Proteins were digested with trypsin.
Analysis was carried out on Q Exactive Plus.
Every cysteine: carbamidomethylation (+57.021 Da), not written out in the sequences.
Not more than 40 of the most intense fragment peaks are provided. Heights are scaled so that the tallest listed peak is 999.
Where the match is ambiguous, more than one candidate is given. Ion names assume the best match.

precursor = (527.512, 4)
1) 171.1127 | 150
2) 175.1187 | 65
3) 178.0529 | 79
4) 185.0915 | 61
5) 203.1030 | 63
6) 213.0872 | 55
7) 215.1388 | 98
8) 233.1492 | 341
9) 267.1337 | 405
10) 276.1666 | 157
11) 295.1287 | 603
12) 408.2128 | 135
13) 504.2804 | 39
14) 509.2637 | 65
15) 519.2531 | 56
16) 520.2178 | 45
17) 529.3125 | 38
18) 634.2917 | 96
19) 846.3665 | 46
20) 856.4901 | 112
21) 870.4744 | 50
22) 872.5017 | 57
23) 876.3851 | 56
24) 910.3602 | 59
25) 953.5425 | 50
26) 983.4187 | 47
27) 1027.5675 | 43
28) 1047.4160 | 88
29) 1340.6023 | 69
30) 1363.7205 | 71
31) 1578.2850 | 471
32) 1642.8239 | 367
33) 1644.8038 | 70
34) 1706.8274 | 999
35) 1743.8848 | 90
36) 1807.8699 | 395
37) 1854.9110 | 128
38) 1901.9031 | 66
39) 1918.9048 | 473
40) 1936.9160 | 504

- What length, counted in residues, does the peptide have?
  The peptide is 18 residues long.

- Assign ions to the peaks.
  175.1187 y1+, 276.1666 y2+, 519.2531 y4+, 910.3602 y7+, 1047.4160 y8+, 1706.8274 y14+, 1807.8699 y15+, 1936.9160 y16+, 171.1127 b2+, 983.4187 y8-CH4SO+, 1642.8239 y14-CH4SO+, 1743.8848 y15-CH4SO+, 1918.9048 y16-H2O+

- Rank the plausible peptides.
  GLETPLRPPVHEM(ox)DNETR
Est. probability: 99%
Lower-ranked matches: none

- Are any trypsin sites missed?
  Missed sites: 0.

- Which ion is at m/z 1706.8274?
  m/z: 1706.8274 | Ion: y14+ | Description: the last 14 residues (PLRPPVHEMDNETR), charge 1+

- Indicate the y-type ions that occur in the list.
  y1, y2, y4, y7, y8, y14, y15 and y16.